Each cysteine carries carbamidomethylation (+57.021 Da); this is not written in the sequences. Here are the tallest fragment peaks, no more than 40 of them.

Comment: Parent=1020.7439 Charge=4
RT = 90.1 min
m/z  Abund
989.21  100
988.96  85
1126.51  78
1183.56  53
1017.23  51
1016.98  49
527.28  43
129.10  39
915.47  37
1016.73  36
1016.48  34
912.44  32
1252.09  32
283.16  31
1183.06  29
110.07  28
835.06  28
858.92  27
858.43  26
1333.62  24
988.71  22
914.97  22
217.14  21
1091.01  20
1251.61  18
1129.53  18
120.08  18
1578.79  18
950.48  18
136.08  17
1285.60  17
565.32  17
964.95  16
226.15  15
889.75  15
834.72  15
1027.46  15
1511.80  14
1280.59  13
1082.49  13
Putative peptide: KPPLFNMNAMSALYHIAQNDSPTLQSNEWTDSFRR
Chance of being right: 60%
Observed mass: 4078.946 Da
Assignments:
110.07,H immonium
120.08,F immonium
136.08,Y immonium
226.15,b2
283.16,y4++
527.28,internal PTLQS
565.32,y4
834.72,y21+++
835.06,y21+++ isotope
858.43,b15++
912.44,y15++
914.97,b16++
915.47,b16++ isotope
950.48,b17++
1016.48,precursor-NH3++++
1016.73,precursor-NH3++++ isotope
1016.98,precursor-NH3++++ 2nd isotope
1017.23,precursor-NH3++++ 3rd isotope
1082.49,y18-NH3++
1091.01,y18++
1126.51,y19++
1183.06,y20++
1183.56,y20++ isotope
1251.61,y21++
1280.59,y10-NH3
1285.60,y33+++
1578.79,b14

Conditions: The sample analysed here came from Homo sapiens. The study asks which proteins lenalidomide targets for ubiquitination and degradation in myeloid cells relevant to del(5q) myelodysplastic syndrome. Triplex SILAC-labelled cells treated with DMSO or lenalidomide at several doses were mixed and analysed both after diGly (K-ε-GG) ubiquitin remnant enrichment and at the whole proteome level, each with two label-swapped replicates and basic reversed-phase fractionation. Recorded for this sample: extract: whole proteome; method: triplex SILAC (light/medium/heavy), basic reversed-phase fractionation, Q Exactive; silac mix: light lenalidomide 1 uM, medium lenalidomide 10 uM, heavy DMSO; fraction: 08. Enzyme: trypsin. The spectra were recorded with HCD fragmentation.